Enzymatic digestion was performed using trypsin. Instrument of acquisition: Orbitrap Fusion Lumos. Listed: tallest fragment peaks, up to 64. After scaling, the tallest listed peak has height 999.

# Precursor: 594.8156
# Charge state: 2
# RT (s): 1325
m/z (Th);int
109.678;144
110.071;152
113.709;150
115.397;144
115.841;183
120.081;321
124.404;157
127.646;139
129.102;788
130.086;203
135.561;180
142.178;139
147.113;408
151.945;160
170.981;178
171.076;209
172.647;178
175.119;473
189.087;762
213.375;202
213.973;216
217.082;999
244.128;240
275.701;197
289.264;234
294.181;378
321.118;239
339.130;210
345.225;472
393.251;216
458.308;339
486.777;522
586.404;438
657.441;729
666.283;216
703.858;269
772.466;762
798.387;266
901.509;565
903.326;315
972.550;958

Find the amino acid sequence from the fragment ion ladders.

A precursor at m/z 594.8156 with charge 2+ means a neutral mass of 1187.617 Da.

y series | from C-terminus | start H2O + H+ (19.018):
y1 175.119: +156.101 = R
y3 345.225: +170.106 = a gap that could be A + V, or G + L/I
y4 458.308: +113.083 = L/I
y5 586.404: +128.096 = K
y6 657.441: +71.037 = A
y7 772.466: +115.025 = D
y8 901.509: +129.043 = E
y9 972.550: +71.041 = A
Mass difference, last y ion to MH+: 216.07 = a gap that could be D + T, or E + S

Together the steps give [216.07]AEDAKL[170.106]R, with each open stretch written as its mass. Each L may be isoleucine.

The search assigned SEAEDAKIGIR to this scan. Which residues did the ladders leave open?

216.07: SE, 216.075 by calculation
170.106: GI, 170.106 by calculation
The whole peptide comes to 1187.615 Da, against 1187.617 measured.

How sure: very high, 99%
Labelled peaks: 175.119 is y1, 345.225 is y3, 458.308 is y4, 586.404 is y5, 657.441 is y6, 772.466 is y7, 901.509 is y8, 972.550 is y9, 486.777 is y9 2+, 217.082 is b2, 189.087 is a2